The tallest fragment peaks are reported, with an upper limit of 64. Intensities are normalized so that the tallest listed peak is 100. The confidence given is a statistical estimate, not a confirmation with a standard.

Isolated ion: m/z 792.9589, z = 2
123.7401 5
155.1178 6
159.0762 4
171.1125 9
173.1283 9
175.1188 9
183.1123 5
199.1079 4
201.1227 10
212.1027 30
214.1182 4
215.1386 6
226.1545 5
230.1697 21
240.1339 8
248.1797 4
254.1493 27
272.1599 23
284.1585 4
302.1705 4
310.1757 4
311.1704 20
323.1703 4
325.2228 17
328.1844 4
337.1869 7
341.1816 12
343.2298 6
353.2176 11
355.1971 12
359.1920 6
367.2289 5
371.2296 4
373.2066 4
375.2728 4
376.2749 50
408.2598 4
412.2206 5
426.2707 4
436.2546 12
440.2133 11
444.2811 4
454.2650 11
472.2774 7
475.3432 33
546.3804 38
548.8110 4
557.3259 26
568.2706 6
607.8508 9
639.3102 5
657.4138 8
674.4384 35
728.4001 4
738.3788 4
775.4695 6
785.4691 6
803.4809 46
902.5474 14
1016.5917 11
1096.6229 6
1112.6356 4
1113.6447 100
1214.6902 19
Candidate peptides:
#1 LGTVTPNVEQAVK[+229.1629] (99%)
Calculated mass: 1583.9086 Da | Precursor mass error: -3.4 ppm | Bond coverage: 11 of 12 | Protein's organism: Qipengyuania flava | Neutral mass: 1583.903 Da
Peaks accounted for: 159.0762 int GT; 171.1125 b(2); 173.1283 int TV-CO; 183.1123 int TV-H2O; 199.1079 int TP; 201.1227 int TV; 212.1027 int PN; 214.1182 int NV; 230.1697 cleaved tag; 254.1493 b(3)-H2O; 272.1599 b(3); 284.1585 int TVT-H2O; 302.1705 int TVT; 311.1704 int PNV; 353.2176 b(4)-H2O; 359.1920 int GTVT; 371.2296 b(4); 376.2749 y(1); 412.2206 int VTPN; 440.2133 int PNVE; 444.2811 a(5); 454.2650 b(5)-H2O; 472.2774 b(5); 475.3432 y(2); 546.3804 y(3); 548.8110 y(8)-NH3^2; 557.3259 y(8)^2; 568.2706 int PNVEQ; 607.8508 y(9)^2; 639.3102 int PNVEQA; 657.4138 y(4)-NH3; 674.4384 y(4); 785.4691 y(5)-H2O; 803.4809 y(5); 902.5474 y(6); 1016.5917 y(7); 1096.6229 y(8)-NH3; 1113.6447 y(8); 1214.6902 y(9)

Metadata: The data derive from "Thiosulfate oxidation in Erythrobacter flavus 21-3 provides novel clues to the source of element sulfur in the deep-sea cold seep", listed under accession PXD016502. The sample under study is from Qipengyuania flava. Cells lysed in 8 M urea with sonication, reduced, alkylated and digested with trypsin; TMT labelled; high-pH reversed-phase fractionation into 18 fractions; nanoLC-MS/MS on a Q Exactive Plus with an EASY-nLC 1000. Recorded for this sample: strain: 21-3; genome: CP032228; material: cells; genotype: wild type; medium: 2216E marine broth in artificial seawater. The digest was prepared with trypsin. Run on Q Exactive Plus, fragmented with HCD.